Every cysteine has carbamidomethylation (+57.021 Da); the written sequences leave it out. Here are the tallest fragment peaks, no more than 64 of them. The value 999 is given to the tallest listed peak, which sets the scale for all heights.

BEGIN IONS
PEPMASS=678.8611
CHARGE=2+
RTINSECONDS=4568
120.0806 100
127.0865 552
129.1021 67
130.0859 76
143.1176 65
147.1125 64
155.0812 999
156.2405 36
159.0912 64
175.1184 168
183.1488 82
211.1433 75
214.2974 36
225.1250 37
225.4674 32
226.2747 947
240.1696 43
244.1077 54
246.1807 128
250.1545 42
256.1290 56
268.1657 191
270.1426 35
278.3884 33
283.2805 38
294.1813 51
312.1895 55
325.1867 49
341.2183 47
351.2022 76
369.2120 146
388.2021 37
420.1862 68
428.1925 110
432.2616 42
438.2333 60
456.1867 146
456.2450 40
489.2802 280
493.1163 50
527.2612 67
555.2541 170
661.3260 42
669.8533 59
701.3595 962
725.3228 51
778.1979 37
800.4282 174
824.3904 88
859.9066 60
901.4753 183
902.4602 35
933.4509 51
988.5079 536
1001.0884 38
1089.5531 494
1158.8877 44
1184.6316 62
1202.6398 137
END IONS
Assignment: GPLTSTVPN[Deamidated]GWVK
Match confidence: firm, 98%
Error: -0.6 ppm | Bond coverage: 10 of 12 | Protein: tRNA-binding domain-containing protein (CHLRE_03g145967v5, A0A2K3DVD7) | Organism: Chlamydomonas reinhardtii | Measured neutral mass: 1355.708 Da
Fragment assignments: 127.0865 a2, 129.1021 y1-H2O, 130.0859 y1-NH3, 147.1125 y1, 155.0812 b2, 159.0912 immonium W, 183.1488 int PL-CO, 211.1433 int PL, 240.1696 a3, 244.1077 int GW, 246.1807 y2, 250.1545 b3-H2O, 268.1657 b3, 294.1813 int PLT-H2O, 312.1895 int PLT, 341.2183 a4, 351.2022 b4-H2O, 369.2120 b4, 432.2616 y3, 438.2333 b5-H2O, 456.1867 int PN[Deamidated]GW, 456.2450 b5, 489.2802 y4, 555.2541 int PN[Deamidated]GWV, 669.8533 parent-H2O++, 701.3595 y6, 800.4282 y7, 901.4753 y8, 988.5079 y9, 1089.5531 y10, 1184.6316 y11-H2O, 1202.6398 y11

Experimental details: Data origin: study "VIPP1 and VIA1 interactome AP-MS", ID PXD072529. The study's record names Synechocystis sp. PCC 6803 and Chlamydomonas reinhardtii. Conditions of this sample: extract: co-immunoprecipitation eluate, in-gel trypsin digest. The proteins had been digested by trypsin. Ions fragmented via HCD.